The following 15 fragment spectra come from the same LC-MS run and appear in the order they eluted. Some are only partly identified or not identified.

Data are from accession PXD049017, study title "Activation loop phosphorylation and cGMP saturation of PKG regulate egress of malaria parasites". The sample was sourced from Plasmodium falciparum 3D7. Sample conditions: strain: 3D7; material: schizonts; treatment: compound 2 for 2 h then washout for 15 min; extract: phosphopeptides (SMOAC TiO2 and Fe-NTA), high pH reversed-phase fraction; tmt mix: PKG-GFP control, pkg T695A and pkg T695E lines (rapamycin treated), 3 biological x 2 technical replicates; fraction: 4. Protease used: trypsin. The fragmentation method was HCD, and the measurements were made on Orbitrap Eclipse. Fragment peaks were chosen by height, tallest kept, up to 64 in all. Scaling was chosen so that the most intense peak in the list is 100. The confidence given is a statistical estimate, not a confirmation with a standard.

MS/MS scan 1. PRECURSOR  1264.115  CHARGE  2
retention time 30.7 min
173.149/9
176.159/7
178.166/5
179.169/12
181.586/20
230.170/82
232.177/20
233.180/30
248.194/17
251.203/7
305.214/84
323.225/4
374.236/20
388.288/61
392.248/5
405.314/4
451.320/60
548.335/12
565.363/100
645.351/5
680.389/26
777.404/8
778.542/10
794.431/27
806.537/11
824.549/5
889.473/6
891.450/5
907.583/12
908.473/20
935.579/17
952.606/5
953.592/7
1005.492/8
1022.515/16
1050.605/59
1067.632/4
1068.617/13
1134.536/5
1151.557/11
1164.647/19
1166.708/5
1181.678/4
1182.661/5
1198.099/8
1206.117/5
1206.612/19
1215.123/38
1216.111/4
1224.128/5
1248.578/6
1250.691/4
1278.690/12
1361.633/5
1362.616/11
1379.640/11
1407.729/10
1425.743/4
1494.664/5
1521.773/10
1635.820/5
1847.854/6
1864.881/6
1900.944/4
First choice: [TMTpro]-S[Phospho]K[TMTpro]EDNNENNNDNK[TMTpro]
Assignment confidence: 0.99
Bond coverage: 9 of 12; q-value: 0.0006
Fragment matches:
  451.320 y1
  565.363 y2
  680.389 y3
  794.431 y4
  908.473 y5
  1022.515 y6
  1151.557 y7
  1379.640 y9
  1494.664 y10
  1847.854 b10
  548.335 y2-NH3
  777.404 y4-NH3
  891.450 y5-NH3
  1005.492 y6-NH3
  1134.536 y7-NH3
  1248.578 y8-NH3
  1361.633 y9-H2O
  1362.616 y9-NH3
  806.537 b2-H3PO4
  935.579 b3-H3PO4
  1050.605 b4-H3PO4
  1164.647 b5-H3PO4
  1278.690 b6-H3PO4
  1407.729 b7-H3PO4
  1521.773 b8-H3PO4
  1635.820 b9-H3PO4
  1864.881 b11-H3PO4
  1215.123 p-H3PO4++
  305.214 cleaved tag

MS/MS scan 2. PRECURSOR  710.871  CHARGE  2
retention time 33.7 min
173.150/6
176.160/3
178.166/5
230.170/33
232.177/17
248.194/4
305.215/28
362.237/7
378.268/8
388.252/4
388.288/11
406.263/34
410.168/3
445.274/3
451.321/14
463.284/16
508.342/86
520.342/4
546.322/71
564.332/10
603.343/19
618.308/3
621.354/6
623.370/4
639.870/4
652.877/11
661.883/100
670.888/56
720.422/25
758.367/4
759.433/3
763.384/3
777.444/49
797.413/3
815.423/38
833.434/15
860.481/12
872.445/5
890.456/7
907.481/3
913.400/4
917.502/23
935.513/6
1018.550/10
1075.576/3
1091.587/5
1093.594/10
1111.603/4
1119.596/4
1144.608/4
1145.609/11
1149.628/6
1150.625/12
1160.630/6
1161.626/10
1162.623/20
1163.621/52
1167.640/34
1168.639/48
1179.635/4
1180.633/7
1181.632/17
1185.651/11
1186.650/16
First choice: [TMTpro]-TGT[Phospho]GPDGK[TMTpro]
Assignment confidence: 0.99
Bond coverage: 7 of 7; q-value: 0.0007
Fragment matches:
  451.321 y1
  508.342 y2
  623.370 y3
  720.422 y4
  777.444 y5
  406.263 b1
  463.284 b2
  913.400 b6
  759.433 y5-H2O
  860.481 y6-H3PO4
  917.502 y7-H3PO4
  445.274 b2-H2O
  546.322 b3-H3PO4
  603.343 b4-H3PO4
  815.423 b6-H3PO4
  872.445 b7-H3PO4
  378.268 a1
  661.883 p-H3PO4++
  305.215 cleaved tag

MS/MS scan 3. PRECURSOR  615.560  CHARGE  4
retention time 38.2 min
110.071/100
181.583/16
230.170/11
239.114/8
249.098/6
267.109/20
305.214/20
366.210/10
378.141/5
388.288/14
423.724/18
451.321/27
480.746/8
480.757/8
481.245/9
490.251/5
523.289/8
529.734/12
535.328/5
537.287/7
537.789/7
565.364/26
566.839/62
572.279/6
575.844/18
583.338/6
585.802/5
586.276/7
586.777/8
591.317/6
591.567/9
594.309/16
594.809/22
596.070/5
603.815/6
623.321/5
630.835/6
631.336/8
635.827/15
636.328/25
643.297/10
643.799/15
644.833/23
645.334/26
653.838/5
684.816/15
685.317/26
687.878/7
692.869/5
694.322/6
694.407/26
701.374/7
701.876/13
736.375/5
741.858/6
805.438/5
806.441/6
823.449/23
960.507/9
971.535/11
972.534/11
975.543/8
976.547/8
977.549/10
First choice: [TMTpro]-RSNS[Phospho]DNLNTLHEENK[TMTpro]
Assignment confidence: 0.70
Not ruled out: [TMTpro]-RS[Phospho]NSDNLNTLHEENK[TMTpro] (0.30)
Fragment matches (best match):
  451.321 y1
  565.364 y2
  694.407 y3
  823.449 y4
  960.507 y5
  480.757 y5++
  529.734 b6++
  586.276 b7++
  643.297 b8++
  805.438 y4-H2O
  636.328 y8-NH3++
  692.869 y9-NH3++
  366.210 b4-H3PO4++
  423.724 b5-H3PO4++
  480.746 b6-H3PO4++
  537.287 b7-H3PO4++
  594.309 b8-H3PO4++
  684.816 b9-H2O++
  239.114 int HE-CO
  249.098 int HE-H2O
  267.109 int HE
  110.071 immonium H
  305.214 cleaved tag
  481.245 b6-H3PO4++ M+1
  537.789 b7-H3PO4++ M+1
  586.777 b7++ M+1
  594.809 b8-H3PO4++ M+1
  643.799 b8++ M+1

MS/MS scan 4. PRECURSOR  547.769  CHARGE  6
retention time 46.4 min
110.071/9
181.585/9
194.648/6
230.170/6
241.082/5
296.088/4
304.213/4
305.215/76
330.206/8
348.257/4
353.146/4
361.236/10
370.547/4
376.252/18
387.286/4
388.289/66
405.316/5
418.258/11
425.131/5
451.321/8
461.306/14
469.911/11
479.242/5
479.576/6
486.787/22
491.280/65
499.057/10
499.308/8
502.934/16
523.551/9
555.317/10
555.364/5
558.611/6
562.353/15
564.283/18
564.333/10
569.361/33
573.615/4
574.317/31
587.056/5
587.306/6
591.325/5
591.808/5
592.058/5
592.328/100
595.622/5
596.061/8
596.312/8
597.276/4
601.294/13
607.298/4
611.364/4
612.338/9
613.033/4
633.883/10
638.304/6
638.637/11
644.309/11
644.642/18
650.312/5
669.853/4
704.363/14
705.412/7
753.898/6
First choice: [TMTpro]-ADTLK[TMTpro]EES[Phospho]DVS[Phospho]DNHHNNRK[TMTpro]
Assignment confidence: 0.99
Bond coverage: 14 of 18; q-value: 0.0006
Fragment matches:
  451.321 y1
  304.213 y2++
  361.236 y3++
  418.258 y4++
  486.787 y5++
  555.317 y6++
  370.547 y6+++
  612.338 y7++
  669.853 y8++
  376.252 b1
  491.280 b2
  592.328 b3
  705.412 b4
  569.361 b5++
  633.883 b6++
  704.363 y9-H3PO4++
  753.898 y10-H3PO4++
  574.317 b3-H2O
  348.257 a1
  564.333 a3
  562.353 int K[TMTpro]E
  110.071 immonium H
  305.215 cleaved tag

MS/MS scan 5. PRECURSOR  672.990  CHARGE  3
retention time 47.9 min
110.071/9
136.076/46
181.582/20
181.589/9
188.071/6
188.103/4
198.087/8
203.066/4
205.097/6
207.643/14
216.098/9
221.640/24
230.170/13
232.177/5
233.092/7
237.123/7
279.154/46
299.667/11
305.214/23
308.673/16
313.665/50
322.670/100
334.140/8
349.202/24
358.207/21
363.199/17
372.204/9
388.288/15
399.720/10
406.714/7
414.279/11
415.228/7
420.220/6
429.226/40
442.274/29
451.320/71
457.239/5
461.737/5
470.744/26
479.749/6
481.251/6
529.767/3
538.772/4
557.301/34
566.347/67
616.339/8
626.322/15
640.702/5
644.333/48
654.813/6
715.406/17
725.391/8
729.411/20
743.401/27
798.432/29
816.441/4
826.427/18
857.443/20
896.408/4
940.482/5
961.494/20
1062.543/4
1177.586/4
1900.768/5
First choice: [TMTpro]-HDSVNTYS[Phospho]YDK[TMTpro]
Assignment confidence: 0.99
Bond coverage: 10 of 10; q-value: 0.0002
Fragment matches:
  451.320 y1
  566.347 y2
  729.411 y3
  896.408 y4
  442.274 b1
  221.640 b1++
  557.301 b2
  279.154 b2++
  644.333 b3
  322.670 b3++
  743.401 b4
  372.204 b4++
  857.443 b5
  429.226 b5++
  479.749 b6++
  798.432 y4-H3PO4
  399.720 y4-H3PO4++
  961.494 y5-H3PO4
  481.251 y5-H3PO4++
  1062.543 y6-H3PO4
  626.322 b3-H2O
  313.665 b3-H2O++
  725.391 b4-H2O
  363.199 b4-H2O++
  420.220 b5-H2O++
  940.482 b6-H2O
  470.744 b6-H2O++
  414.279 a1
  616.339 a3
  715.406 a4
  188.103 int NT-CO
  198.087 int NT-H2O
  203.066 int DS
  216.098 int NT
  110.071 immonium H
  136.076 immonium Y
  305.214 cleaved tag

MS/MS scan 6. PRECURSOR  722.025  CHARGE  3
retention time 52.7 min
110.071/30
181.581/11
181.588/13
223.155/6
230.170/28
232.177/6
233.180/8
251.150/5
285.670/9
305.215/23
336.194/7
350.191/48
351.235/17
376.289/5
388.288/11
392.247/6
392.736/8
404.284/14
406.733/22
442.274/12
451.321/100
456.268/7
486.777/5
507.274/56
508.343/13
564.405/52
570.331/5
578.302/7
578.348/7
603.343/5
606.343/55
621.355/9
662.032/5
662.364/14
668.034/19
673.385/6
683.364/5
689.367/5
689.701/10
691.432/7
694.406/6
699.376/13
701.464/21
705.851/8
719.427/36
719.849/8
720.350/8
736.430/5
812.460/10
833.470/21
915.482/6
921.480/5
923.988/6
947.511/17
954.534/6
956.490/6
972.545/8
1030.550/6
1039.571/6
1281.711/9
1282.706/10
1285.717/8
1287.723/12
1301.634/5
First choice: [TMTpro]-SDVINNM[Oxidation]SS[Phospho]DHIK[TMTpro]
Assignment confidence: 0.60
Not ruled out: [TMTpro]-SDVINNM[Oxidation]S[Phospho]SDHIK[TMTpro] (0.40)
Fragment matches (best match):
  451.321 y1
  564.405 y2
  701.464 y3
  351.235 y3++
  392.247 b1
  507.274 b2
  606.343 b3
  719.427 b4
  833.470 b5
  947.511 b6
  972.545 y6-H3PO4
  486.777 y6-H3PO4++
  1030.550 b7-CH4SO
  578.348 a3
  691.432 a4
  689.367 p-H3PO4+++
  223.155 int HI-CO
  251.150 int HI
  110.071 immonium H
  305.215 cleaved tag
  689.701 p-H3PO4+++ M+1

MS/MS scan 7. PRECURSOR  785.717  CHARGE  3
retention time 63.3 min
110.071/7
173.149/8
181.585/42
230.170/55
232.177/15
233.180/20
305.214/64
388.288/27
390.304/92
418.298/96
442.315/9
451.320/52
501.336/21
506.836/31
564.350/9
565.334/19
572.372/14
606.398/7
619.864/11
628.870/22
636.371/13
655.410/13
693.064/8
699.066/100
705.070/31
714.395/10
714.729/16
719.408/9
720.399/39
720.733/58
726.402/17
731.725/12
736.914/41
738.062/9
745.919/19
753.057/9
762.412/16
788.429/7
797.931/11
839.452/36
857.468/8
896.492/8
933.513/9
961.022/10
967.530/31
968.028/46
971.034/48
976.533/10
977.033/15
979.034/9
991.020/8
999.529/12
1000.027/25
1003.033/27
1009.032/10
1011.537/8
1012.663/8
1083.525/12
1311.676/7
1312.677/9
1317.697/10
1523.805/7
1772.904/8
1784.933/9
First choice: [TMTpro]-IM[Oxidation]AT[Phospho]S[Phospho]DEDEK[TMTpro]K[TMTpro]
Assignment confidence: 0.99
Bond coverage: 8 of 10; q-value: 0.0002
Fragment matches:
  451.320 y1
  442.315 y2++
  1012.663 y3
  506.836 y3++
  564.350 y4++
  628.870 y5++
  418.298 b1
  565.334 b2
  636.371 b3
  619.864 y5-H2O++
  501.336 b2-CH4SO
  572.372 b3-CH4SO
  719.408 b4-H3PO4
  390.304 a1
  753.057 p-H3PO4+++
  305.214 cleaved tag

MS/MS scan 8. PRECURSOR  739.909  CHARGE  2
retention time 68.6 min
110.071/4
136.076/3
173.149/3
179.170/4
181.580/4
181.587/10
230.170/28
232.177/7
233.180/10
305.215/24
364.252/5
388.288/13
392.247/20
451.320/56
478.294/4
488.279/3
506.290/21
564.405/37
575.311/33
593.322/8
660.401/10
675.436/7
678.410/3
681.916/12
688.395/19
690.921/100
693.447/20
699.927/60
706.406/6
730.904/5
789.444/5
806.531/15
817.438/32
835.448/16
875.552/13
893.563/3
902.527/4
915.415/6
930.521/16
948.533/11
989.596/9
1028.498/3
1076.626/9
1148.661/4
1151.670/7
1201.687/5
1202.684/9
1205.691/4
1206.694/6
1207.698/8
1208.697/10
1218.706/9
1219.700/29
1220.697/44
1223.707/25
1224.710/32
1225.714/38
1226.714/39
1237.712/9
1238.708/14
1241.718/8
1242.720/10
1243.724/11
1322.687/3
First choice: [TMTpro]-SNS[Phospho]LELK[TMTpro]
Assignment confidence: 0.99
Bond coverage: 6 of 6; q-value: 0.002
Fragment matches:
  451.320 y1
  564.405 y2
  693.447 y3
  806.531 y4
  392.247 b1
  506.290 b2
  915.415 b5
  1028.498 b6
  675.436 y3-H2O
  875.552 y5-H3PO4
  989.596 y6-H3PO4
  488.279 b2-H2O
  575.311 b3-H3PO4
  688.395 b4-H3PO4
  817.438 b5-H3PO4
  930.521 b6-H3PO4
  364.252 a1
  478.294 a2
  690.921 p-H3PO4++
  730.904 p-H2O++
  305.215 cleaved tag

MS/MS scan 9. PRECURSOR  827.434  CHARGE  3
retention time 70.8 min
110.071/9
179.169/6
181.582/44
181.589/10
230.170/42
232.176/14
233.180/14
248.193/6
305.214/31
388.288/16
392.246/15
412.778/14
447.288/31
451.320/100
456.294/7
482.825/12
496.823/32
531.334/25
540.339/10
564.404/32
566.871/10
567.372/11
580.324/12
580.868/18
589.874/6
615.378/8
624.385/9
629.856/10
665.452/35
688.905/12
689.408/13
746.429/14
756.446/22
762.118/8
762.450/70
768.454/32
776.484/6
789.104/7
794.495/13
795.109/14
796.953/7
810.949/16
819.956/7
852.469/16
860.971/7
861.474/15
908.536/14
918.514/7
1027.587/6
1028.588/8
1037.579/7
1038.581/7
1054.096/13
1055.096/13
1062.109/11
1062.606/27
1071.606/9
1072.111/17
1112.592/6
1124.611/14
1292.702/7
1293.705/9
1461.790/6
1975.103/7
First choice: [TMTpro]-SK[TMTpro]S[Phospho]VS[Phospho]VSENETIK[TMTpro]
Assignment confidence: 0.95
Bond coverage: 9 of 12; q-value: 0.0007
Fragment matches:
  451.320 y1
  564.404 y2
  665.452 y3
  794.495 y4
  908.536 y5
  1037.579 y6
  1124.611 y7
  392.246 b1
  412.778 b2++
  776.484 y4-H2O
  1292.702 y9-H3PO4
  447.288 b3-H3PO4++
  496.823 b4-H3PO4++
  580.324 b5-H3PO4++
  629.856 b6-H3PO4++
  305.214 cleaved tag
  1038.581 y6 M+1
  1293.705 y9-H3PO4 M+1

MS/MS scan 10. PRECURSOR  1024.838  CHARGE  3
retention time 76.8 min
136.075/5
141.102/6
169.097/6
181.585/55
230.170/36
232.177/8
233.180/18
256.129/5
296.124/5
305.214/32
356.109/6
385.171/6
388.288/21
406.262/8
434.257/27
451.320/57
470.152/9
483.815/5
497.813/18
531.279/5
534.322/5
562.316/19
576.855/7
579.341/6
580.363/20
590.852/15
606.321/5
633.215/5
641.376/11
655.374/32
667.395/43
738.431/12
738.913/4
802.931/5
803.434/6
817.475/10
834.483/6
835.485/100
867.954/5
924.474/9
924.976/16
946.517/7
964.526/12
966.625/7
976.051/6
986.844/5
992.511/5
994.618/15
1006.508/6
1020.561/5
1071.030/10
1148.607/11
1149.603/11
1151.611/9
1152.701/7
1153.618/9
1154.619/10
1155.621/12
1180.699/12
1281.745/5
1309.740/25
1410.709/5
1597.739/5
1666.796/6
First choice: [TMTpro]-EQK[TMTpro]WEPS[Phospho]EENYEPASEK[TMTpro]
Assignment confidence: 0.99
Bond coverage: 11 of 16; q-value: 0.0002
Fragment matches:
  451.320 y1
  580.363 y2
  667.395 y3
  738.431 y4
  835.485 y5
  964.526 y6
  434.257 b1
  562.316 b2
  994.618 b3
  497.813 b3++
  1180.699 b4
  590.852 b4++
  1309.740 b5
  655.374 b5++
  817.475 y5-H2O
  946.517 y6-H2O
  802.931 b8-H3PO4++
  924.474 b10-H3PO4++
  406.262 a1
  534.322 a2
  966.625 a3
  1152.701 a4
  1281.745 a5
  141.102 int PA-CO
  169.097 int PA
  256.129 int PAS
  385.171 int EPAS
  136.075 immonium Y
  305.214 cleaved tag
  803.434 b8-H3PO4++ M+1
  924.976 b10-H3PO4++ M+1

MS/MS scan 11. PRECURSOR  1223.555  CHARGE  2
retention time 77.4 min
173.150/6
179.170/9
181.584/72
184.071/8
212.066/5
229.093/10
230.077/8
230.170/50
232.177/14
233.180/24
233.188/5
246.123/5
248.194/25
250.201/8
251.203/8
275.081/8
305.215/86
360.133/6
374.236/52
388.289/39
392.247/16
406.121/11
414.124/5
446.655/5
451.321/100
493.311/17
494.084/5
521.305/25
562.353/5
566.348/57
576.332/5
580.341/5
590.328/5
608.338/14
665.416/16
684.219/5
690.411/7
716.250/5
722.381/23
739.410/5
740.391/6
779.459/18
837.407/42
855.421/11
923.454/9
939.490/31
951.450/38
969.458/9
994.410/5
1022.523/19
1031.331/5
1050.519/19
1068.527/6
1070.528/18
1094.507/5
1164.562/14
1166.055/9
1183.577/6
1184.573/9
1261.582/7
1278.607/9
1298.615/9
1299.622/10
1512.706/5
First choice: [TMTpro]-SFS[Phospho]NDNVNNMC[Carbamidomethyl]NVDK[TMTpro]
Assignment confidence: 0.55
Not ruled out: [TMTpro]-S[Phospho]FSNDNVNNMC[Carbamidomethyl]NVDK[TMTpro] (0.45)
Fragment matches (best match):
  451.321 y1
  566.348 y2
  665.416 y3
  779.459 y4
  939.490 y5
  1070.528 y6
  1184.573 y7
  1298.615 y8
  392.247 b1
  521.305 b2-H2O
  608.338 b3-H3PO4
  722.381 b4-H3PO4
  837.407 b5-H3PO4
  951.450 b6-H3PO4
  1050.519 b7-H3PO4
  1164.562 b8-H3PO4
  1278.607 b9-H3PO4
  229.093 int NN
  230.077 int ND
  275.081 int C[Carbamidomethyl]N
  360.133 int NNM
  406.121 int NMC[Carbamidomethyl]
  305.215 cleaved tag
  1299.622 y8 M+1

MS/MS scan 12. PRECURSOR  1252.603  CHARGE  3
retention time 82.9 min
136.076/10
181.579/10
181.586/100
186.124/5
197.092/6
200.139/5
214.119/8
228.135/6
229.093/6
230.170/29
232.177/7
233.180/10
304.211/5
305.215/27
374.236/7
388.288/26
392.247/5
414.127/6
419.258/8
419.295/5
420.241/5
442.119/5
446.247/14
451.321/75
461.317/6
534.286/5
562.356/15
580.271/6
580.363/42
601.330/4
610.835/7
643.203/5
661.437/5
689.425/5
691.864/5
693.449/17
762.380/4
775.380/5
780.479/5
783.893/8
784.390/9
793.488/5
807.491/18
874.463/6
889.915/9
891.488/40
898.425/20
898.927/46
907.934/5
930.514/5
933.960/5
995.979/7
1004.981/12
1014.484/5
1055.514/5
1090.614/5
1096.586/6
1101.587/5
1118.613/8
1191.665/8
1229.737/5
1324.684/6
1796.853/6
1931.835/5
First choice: [TMTpro]-REVSDLNT[Phospho]YSDNDVNVNINNSSNNIEK[TMTpro]
Assignment confidence: 0.60
Not ruled out: [TMTpro]-REVSDLNTYS[Phospho]DNDVNVNINNSSNNIEK[TMTpro] (0.40)
Fragment matches (best match):
  451.321 y1
  580.363 y2
  693.449 y3
  807.491 y4
  461.317 b1
  689.425 b3
  891.488 b5
  446.247 b5++
  1118.613 b7
  562.356 y2-H2O
  874.463 b5-NH3
  1101.587 b7-NH3
  601.330 b8-H3PO4++
  783.893 b11-H3PO4++
  898.425 b13-H3PO4++
  1004.981 b15-H3PO4++
  661.437 a3
  1090.614 a7
  186.124 int VN-CO
  200.139 int LN-CO
  214.119 int VN
  228.135 int LN
  229.093 int NN
  136.076 immonium Y
  305.215 cleaved tag
  784.390 b11-H3PO4++ M+1

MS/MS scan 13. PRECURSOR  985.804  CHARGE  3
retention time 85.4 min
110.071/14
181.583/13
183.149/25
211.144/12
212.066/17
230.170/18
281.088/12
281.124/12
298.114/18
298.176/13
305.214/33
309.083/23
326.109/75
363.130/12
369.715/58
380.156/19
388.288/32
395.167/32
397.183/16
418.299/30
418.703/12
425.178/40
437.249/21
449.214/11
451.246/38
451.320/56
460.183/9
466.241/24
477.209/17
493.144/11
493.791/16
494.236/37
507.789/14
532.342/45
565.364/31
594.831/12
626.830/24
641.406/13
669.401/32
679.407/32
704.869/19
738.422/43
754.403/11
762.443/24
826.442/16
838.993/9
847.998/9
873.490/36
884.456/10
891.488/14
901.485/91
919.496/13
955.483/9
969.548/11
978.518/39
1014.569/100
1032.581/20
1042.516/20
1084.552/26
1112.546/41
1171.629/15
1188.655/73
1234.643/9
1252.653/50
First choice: [TMTpro]-LNHS[Phospho]YIPS[Phospho]NNVPLSEM[Oxidation]NNK[TMTpro]
Assignment confidence: 0.99
Bond coverage: 12 of 18; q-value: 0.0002
Fragment matches:
  451.320 y1
  565.364 y2
  679.407 y3
  826.442 y4
  955.483 y5
  1042.516 y6
  1252.653 y8
  626.830 y8++
  418.299 b1
  532.342 b2
  669.401 b3
  418.703 b4++
  1112.546 b6
  762.443 y4-CH4SO
  891.488 y5-CH4SO
  978.518 y6-CH4SO
  1188.655 y8-CH4SO
  1234.643 y8-H2O
  594.831 y8-CH4SO++
  738.422 b4-H3PO4
  369.715 b4-H3PO4++
  901.485 b5-H3PO4
  451.246 b5-H3PO4++
  1014.569 b6-H3PO4
  507.789 b6-H3PO4++
  641.406 a3
  1084.552 a6
  183.149 int IP-CO
  211.144 int IP
  298.176 int PLS
  493.144 int PS[Phospho]NN
  110.071 immonium H
  305.214 cleaved tag

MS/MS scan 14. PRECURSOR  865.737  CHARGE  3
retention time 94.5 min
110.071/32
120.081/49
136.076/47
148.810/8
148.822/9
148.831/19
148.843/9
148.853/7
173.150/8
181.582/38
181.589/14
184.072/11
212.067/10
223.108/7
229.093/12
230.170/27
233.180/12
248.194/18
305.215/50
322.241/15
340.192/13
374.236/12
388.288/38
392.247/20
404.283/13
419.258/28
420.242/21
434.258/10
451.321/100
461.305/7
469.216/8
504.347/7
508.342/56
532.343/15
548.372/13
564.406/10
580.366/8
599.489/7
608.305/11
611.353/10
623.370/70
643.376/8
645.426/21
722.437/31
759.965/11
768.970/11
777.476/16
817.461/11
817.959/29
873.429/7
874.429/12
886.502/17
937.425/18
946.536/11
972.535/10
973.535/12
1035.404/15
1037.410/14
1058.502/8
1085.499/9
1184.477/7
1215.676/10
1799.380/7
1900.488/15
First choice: [TMTpro]-SM[Oxidation]S[Phospho]VDDFVNNNSYVDGK[TMTpro]
Assignment confidence: 0.95
Bond coverage: 7 of 16; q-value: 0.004
Fragment matches:
  451.321 y1
  508.342 y2
  623.370 y3
  722.437 y4
  972.535 y6
  392.247 b1
  1035.404 b6
  608.305 b3-H3PO4
  937.425 b6-H3PO4
  120.081 immonium F
  136.076 immonium Y
  305.215 cleaved tag
  973.535 y6 M+1

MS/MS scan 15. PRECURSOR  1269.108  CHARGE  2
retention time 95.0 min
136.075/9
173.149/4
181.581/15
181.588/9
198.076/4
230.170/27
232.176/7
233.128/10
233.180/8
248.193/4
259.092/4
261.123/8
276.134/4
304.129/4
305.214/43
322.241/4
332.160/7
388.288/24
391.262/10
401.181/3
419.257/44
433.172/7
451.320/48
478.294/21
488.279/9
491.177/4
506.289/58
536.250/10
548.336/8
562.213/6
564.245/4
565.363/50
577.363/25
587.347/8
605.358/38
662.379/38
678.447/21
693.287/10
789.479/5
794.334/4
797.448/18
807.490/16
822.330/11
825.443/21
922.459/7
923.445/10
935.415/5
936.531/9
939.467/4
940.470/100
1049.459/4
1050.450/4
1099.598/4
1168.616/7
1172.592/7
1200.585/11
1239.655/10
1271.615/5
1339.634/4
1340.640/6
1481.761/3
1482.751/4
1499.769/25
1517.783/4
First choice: [TMTpro]-NSVGYDPYAS[Phospho]YEEINK[TMTpro]
Assignment confidence: 0.99
Bond coverage: 14 of 15; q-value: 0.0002
Fragment matches:
  451.320 y1
  565.363 y2
  678.447 y3
  807.490 y4
  936.531 y5
  1099.598 y6
  419.257 b1
  506.289 b2
  605.358 b3
  662.379 b4
  825.443 b5
  940.470 b6
  1200.585 b8
  1271.615 b9
  548.336 y2-NH3
  789.479 y4-H2O
  1168.616 y7-H3PO4
  1239.655 y8-H3PO4
  1499.769 y10-H3PO4
  488.279 b2-H2O
  587.347 b3-H2O
  922.459 b6-H2O
  923.445 b6-NH3
  1340.640 b10-H3PO4
  391.262 a1
  478.294 a2
  577.363 a3
  797.448 a5
  1172.592 a8
  233.128 int PY-CO
  259.092 int EE
  261.123 int PY
  332.160 int PYA
  433.172 int GYDP
  136.075 immonium Y
  305.214 cleaved tag